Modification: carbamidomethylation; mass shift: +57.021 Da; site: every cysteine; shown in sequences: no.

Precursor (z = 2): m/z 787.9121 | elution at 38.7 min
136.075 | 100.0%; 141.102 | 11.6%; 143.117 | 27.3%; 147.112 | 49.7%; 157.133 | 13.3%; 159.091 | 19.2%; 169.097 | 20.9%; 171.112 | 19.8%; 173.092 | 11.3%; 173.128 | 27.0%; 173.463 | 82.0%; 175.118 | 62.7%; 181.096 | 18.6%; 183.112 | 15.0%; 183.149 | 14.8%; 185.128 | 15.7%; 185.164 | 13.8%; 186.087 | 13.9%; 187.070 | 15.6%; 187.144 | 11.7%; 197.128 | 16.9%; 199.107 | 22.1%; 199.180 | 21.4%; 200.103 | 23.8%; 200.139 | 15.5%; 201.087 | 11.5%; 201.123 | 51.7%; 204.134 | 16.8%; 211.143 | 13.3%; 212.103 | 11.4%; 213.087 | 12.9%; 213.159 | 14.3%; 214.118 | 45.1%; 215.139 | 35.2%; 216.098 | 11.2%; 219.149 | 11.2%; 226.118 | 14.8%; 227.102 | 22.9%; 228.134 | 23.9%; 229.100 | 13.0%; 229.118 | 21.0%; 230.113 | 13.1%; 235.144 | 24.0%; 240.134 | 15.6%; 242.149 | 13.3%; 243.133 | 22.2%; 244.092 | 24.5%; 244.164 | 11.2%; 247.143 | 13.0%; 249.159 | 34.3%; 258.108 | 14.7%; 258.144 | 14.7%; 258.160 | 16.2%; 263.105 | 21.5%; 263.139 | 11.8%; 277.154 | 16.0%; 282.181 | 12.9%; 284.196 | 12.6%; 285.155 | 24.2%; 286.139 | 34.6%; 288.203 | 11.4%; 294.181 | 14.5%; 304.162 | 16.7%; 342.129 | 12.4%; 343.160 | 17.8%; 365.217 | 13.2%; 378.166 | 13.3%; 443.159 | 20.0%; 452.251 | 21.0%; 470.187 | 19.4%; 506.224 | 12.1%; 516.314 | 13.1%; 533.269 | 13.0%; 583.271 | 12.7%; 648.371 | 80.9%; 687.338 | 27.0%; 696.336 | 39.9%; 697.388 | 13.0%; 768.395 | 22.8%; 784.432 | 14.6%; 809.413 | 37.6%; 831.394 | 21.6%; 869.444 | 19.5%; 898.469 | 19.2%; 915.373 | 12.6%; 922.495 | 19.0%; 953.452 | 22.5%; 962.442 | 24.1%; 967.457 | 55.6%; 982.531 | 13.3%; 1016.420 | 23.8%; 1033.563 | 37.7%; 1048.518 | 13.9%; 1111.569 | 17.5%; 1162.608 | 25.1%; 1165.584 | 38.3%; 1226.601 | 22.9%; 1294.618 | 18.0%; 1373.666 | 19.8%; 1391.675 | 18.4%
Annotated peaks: y1 at 147.11; y2 at 294.18; y3 at 365.22; y4 at 452.25; y6 at 648.37; y10 at 1033.56; y11 at 1162.61; b2 at 214.12; b3 at 285.16; y2-NH3 at 277.15
Leading candidate: VNAQEGNTLPVSAFK
Probability: 90%
Modified residues: none | Elemental formula: C69H111N19O23 | Theoretical neutral mass: 1573.8100 Da | Share of listed intensity explained: 15% | Backbone bonds with an ion: 9 of 14 | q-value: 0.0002 | Precursor neutral mass: 1573.810 Da
Probable co-eluting peptide: AKFDELTHDLVER (2+), giving y1 at 175.12; b2 at 200.14; y2 at 304.16; y4 at 516.31; y6 at 768.40; y7 at 869.44; y8 at 982.53; y9 at 1111.57; y10 at 1226.60; y11 at 1373.67

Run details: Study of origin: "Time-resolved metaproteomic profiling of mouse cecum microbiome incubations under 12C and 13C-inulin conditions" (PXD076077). Proteolytic enzyme: trypsin. Measured on Orbitrap Fusion (HCD).